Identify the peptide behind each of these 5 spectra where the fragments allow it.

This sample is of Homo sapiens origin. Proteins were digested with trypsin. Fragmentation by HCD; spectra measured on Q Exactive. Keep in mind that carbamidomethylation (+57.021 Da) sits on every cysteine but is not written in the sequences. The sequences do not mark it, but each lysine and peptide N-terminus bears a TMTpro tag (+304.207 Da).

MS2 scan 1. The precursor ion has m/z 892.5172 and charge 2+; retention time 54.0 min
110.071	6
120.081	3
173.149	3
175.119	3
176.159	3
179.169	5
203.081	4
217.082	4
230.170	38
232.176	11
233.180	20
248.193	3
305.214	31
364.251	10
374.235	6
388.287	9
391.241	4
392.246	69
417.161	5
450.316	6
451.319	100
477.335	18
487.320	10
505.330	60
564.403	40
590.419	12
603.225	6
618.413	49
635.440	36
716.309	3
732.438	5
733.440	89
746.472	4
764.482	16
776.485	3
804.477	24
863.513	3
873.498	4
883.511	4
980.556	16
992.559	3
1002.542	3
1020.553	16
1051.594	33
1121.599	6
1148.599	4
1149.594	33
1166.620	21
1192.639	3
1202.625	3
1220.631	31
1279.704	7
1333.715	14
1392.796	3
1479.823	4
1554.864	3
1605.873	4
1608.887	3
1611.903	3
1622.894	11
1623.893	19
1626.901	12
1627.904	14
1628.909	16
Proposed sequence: SLLDASEEAIK, probability 99%
Mods: only the fixed ones; Chemical formula: C66[13C]14H136N14[15N]4O26; Share of listed intensity explained: 77%; Protein: Vinculin (VCL, P18206)
Peak annotations:
mz,ion
217.082,internal SE
305.214,tag ion
364.251,a1
392.246,b1
417.161,internal ASEE
451.319,y1
477.335,a2
487.320,b2-H2O
505.330,b2
564.403,y2
590.419,a3
618.413,b3
635.440,y3
733.440,b4
746.472,y4-H2O
764.482,y4
776.485,a5
804.477,b5
873.498,b6-H2O
883.511,p-H2O(2+)
980.556,y6
992.559,a7
1002.542,b7-H2O
1020.553,b7
1051.594,y7
1121.599,a8
1149.594,b8
1166.620,y8
1192.639,a9
1202.625,b9-H2O
1220.631,b9
1279.704,y9
1333.715,b10
1392.796,y10

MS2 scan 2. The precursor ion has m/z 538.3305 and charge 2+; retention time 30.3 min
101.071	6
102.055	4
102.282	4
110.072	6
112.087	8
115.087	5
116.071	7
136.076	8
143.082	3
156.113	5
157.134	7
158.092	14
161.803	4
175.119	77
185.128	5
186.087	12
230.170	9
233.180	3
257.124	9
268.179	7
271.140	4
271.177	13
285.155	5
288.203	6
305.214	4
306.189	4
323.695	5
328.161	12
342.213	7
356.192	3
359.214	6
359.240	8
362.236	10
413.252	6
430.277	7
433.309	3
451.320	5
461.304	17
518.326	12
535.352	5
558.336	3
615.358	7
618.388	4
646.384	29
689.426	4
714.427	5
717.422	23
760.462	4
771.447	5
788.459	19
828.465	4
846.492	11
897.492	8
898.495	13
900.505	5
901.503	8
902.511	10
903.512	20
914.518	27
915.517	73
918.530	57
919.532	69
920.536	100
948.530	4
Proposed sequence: GVGQAAIR, probability 99%
Mods: only the fixed ones; Chemical formula: C40[13C]7H83N13[15N]2O13; Share of listed intensity explained: 38%; Protein: Vinculin (VCL, P18206)
Peak annotations:
mz,ion
101.071,imm(Q)
112.087,imm(R-NH3)
158.092,y1-NH3
175.119,y1
257.124,internal GQA
271.140,internal QAA
271.177,y2-NH3
285.155,internal VGQ
288.203,y2
305.214,tag ion
328.161,internal GQAA
342.213,y3-NH3
356.192,internal VGQA
359.240,y3
362.236,b1
413.252,y4-NH3
430.277,y4
433.309,a2
461.304,b2
518.326,b3
558.336,y5
615.358,y6
618.388,a4
646.384,b4
689.426,a5
714.427,y7
717.422,b5
760.462,a6
788.459,b6

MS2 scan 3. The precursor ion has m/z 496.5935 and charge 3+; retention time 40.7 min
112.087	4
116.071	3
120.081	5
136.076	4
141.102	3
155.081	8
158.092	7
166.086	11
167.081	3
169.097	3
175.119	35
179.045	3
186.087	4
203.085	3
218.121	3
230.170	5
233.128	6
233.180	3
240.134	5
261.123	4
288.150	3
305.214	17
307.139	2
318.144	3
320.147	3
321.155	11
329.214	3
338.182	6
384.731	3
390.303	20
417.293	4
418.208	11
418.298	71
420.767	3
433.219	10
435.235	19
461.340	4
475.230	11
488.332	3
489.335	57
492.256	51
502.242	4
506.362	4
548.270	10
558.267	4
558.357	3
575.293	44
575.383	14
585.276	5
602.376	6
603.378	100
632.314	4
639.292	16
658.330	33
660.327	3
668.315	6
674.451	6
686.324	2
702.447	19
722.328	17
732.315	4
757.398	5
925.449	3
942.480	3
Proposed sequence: LANVM[+15.9949]M[+15.9949]GPYR, probability 99%
Mods: oxidation on M5 and oxidation on M6; Chemical formula: C58[13C]7H107N15[15N]2O18S2; Share of listed intensity explained: 77%; Protein: Vinculin (VCL, P18206)
Peak annotations:
mz,ion
112.087,imm(R-NH3)
136.076,imm(Y)
155.081,internal GP
158.092,y1-NH3
175.119,y1
186.087,internal AN
218.121,y3(2+)
233.128,internal PY-CO
261.123,internal PY
288.150,y5-CH4SO(2+)
305.214,tag ion
318.144,internal GPY
320.147,y5(2+)
321.155,y2-NH3
338.182,y2
390.303,a1
418.208,y3-NH3
418.298,b1
435.235,y3
461.340,a2
475.230,y4-NH3
489.335,b2
492.256,y4
575.293,y5-CH4SO
575.383,a3
603.378,b3
639.292,y5
674.451,a4
702.447,b4
722.328,y6-CH4SO

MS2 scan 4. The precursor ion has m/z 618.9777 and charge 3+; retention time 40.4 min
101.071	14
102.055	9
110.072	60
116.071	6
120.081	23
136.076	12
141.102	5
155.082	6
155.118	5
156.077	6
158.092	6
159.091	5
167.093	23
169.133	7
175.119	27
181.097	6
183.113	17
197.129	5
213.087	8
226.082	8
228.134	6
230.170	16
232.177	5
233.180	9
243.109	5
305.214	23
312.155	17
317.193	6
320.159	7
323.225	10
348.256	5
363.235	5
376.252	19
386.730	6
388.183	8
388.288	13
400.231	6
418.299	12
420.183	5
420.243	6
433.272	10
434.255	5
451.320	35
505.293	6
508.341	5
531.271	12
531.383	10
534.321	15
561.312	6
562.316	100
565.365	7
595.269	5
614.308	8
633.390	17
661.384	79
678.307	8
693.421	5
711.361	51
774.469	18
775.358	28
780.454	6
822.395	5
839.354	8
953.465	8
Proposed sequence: AGEVINQPM[+15.9949]MM[+15.9949]AAR, probability 55%; alternatively AGEVINQPM[+15.9949]M[+15.9949]MAAR, probability 40%
Protein: Vinculin (VCL, P18206)
Peak annotations (top candidate):
mz,ion
101.071,imm(Q)
102.055,imm(E)
158.092,y1-NH3
175.119,y1
305.214,tag ion
317.193,y3
348.256,a1
376.252,b1
388.183,y7-CH4SO(2+)
400.231,y4-CH4SO
420.183,y7(2+)
433.272,b2
531.271,y5-CH4SO
534.321,a3
562.316,b3
595.269,y5
633.390,a4
661.384,b4
678.307,y6-CH4SO
774.469,b5
775.358,y7-CH4SO
839.354,y7

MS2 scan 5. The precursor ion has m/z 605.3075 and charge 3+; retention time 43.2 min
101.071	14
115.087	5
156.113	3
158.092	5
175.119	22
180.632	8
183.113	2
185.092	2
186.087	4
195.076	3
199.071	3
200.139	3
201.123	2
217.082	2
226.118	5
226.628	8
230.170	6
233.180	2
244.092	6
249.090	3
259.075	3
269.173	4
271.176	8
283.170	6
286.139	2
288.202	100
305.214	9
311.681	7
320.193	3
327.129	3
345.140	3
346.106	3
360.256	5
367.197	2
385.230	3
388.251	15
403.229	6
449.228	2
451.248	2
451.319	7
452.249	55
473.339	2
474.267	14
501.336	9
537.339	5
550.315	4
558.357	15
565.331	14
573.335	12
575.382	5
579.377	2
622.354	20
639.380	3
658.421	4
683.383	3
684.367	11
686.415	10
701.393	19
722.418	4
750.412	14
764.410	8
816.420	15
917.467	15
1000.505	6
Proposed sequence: M[+15.9949]LGQM[+15.9949]TDQVADLR, probability 99%
Mods: oxidation on M1 and oxidation on M5; Chemical formula: C68[13C]7H129N19[15N]2O26S2; Share of listed intensity explained: 76%; Protein: Vinculin (VCL, P18206)
Peak annotations:
mz,ion
101.071,imm(Q)
158.092,y1-NH3
175.119,y1
186.087,internal GQ
199.071,internal TD-H2O
217.082,internal TD
244.092,internal DQ
249.090,internal M[+15.9949]T
271.176,y2-NH3
286.139,internal VAD
288.202,y2
305.214,tag ion
327.129,internal TDQ-H2O
345.140,internal TDQ
403.229,y3
452.249,b1
474.267,y4
501.336,b2-CH4SO
537.339,a2
558.357,b3-CH4SO
565.331,b2
573.335,y5
622.354,b3
683.383,y6-H2O
684.367,y6-NH3
686.415,b4-CH4SO
701.393,y6
722.418,a4
750.412,b4
816.420,y7
917.467,y8
1000.505,y9-CH4SO